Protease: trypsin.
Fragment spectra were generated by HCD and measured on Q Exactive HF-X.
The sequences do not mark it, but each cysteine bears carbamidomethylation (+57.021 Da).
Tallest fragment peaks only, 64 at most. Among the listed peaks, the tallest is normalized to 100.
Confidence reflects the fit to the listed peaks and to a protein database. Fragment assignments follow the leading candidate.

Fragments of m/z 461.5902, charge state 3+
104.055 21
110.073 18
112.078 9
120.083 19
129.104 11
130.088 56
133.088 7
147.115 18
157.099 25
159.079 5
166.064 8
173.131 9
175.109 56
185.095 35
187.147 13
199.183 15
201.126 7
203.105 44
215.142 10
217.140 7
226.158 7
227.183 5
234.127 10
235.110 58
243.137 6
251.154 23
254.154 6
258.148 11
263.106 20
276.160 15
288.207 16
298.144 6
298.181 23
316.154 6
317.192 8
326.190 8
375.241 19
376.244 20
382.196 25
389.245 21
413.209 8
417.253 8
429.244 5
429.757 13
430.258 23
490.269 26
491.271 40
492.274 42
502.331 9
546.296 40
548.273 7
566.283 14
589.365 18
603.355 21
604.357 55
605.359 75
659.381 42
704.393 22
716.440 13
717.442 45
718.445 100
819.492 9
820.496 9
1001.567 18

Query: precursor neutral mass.
Evaluating 3 × (m/z − 1.00728) gives 1381.749 Da.

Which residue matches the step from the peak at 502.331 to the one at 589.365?
The residue mass of serine (S) is 87.032, which matches the gap of 87.034.

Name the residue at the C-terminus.
K, lysine.

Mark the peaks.
147.115 y1 +K, 276.160 y2 +E, 389.245 y3 +L, 502.331 y4 +L, 589.365 y5 +S, 704.393 y6 +D, 1001.567 y9 +PSI, 382.196 b3 +MLH, 566.283 b5 +PS, 129.104 y1-18, 130.088 y1-17, 258.148 y2-18, 548.273 b5-18, 217.140 a2, 298.144 int. SID-18, 298.181 int. PSI, 316.154 int. SID, 413.209 int. PSID, 104.055 Imm-M, 110.073 Imm-H

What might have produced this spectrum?
- MLHPSIDSLLEK - very strong

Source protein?
DNA-directed RNA polymerase subunit omega (rpoZ, A0A2R8A1B2, Carnobacterium divergens), residues 2 to 13.